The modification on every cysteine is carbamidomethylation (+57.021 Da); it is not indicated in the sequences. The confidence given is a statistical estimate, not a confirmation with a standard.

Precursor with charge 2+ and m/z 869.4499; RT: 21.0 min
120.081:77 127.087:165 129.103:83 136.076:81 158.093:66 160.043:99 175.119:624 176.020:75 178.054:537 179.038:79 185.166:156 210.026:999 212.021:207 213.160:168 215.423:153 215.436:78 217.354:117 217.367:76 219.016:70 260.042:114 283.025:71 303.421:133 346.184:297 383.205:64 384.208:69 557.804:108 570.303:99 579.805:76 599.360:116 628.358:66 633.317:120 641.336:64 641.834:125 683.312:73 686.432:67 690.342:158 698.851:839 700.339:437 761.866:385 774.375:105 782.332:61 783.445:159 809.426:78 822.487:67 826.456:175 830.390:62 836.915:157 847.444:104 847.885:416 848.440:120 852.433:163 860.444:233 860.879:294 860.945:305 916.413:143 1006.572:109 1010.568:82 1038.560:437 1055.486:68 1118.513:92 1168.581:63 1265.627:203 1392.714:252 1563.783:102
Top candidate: VLENPLRSEPQEGNR
Confidence: secure, 99%
Modified residues: none | Chemical formula: C72H120N24O26 | Error: +2.7 ppm | Intensity explained: 44% | Cleavages seen: 7 of 14 | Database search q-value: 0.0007 | From protein: Putative integron gene cassette protein (NITINOP_2891, A0A0S4KU25) | Protein positions: 29-43 | Protein's organism: Candidatus Nitrospira | Residues whose order the peaks leave open: V1-L2, P5-R7, S8-E9, P10-E12, G13-N14
Fragment matches:
* 158.09 = y1-NH3
* 175.12 = y1
* 185.17 = a2
* 213.16 = b2
* 346.18 = y3
* 633.32 = y11-NH3^2+
* 641.83 = y11^2+
* 683.31 = y6-NH3
* 690.34 = y12-NH3^2+
* 698.85 = y12^2+
* 700.34 = y6
* 822.49 = b7
* 860.44 = precursor-H2O^2+
* 860.95 = precursor-H2O^2+ isotope
* 916.41 = y8
* 1010.57 = a9
* 1038.56 = b9
* 1055.49 = y9-NH3
* 1168.58 = y10-NH3
* 1265.63 = y11-NH3
* 1392.71 = b12
* 1563.78 = b14

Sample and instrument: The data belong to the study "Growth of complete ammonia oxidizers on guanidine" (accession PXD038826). Sample: Candidatus Nitrospira inopinata. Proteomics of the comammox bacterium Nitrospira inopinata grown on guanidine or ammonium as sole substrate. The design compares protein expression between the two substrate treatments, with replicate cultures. Proteins were cut into peptides with trypsin. Instrument: Q Exactive HF; fragmentation: HCD.